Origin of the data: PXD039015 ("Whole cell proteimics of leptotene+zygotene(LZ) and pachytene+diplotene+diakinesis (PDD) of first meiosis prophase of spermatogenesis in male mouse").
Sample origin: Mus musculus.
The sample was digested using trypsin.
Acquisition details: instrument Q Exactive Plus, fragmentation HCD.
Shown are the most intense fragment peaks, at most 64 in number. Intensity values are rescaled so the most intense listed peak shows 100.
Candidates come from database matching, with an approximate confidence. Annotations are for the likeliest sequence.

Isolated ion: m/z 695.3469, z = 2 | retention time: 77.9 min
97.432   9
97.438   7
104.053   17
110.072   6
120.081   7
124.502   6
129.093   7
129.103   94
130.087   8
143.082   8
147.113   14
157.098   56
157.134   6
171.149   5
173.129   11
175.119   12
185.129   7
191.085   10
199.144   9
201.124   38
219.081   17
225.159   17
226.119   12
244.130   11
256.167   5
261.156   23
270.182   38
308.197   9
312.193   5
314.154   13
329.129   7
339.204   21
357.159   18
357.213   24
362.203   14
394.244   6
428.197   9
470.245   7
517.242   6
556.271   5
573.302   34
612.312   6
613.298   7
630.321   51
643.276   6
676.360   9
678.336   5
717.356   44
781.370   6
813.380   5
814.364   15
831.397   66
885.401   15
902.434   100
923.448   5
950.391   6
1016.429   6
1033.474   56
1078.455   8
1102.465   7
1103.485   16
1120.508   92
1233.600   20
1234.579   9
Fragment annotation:
147.11: y(1)
261.16: y(2)
362.20: y(3)
573.30: y(5)
630.32: y(6)
717.36: y(7)
831.40: y(8)
902.43: y(9)
1033.47: y(10)
517.24: y(10)++
1120.51: y(11)
1233.60: y(12)
157.10: b(2)
270.18: b(3)
357.21: b(4)
130.09: y(1)-NH3
244.13: y(2)-NH3
556.27: y(5)-NH3
612.31: y(6)-H2O
613.30: y(6)-NH3
813.38: y(8)-H2O
814.36: y(8)-NH3
885.40: y(9)-NH3
1103.49: y(11)-NH3
339.20: b(4)-H2O
470.25: b(5)-H2O
129.10: a(2)
173.13: int LS-CO
191.09: int SM-CO
201.12: int LS
219.08: int SM
104.05: imm M
Candidate: GVLSMANSGPNTNK (0.99)
Formula: C56H96N18O21S
Monoisotopic mass: 1388.6718 Da
Precursor error: +5.3 ppm
Cleavages seen: 11 of 13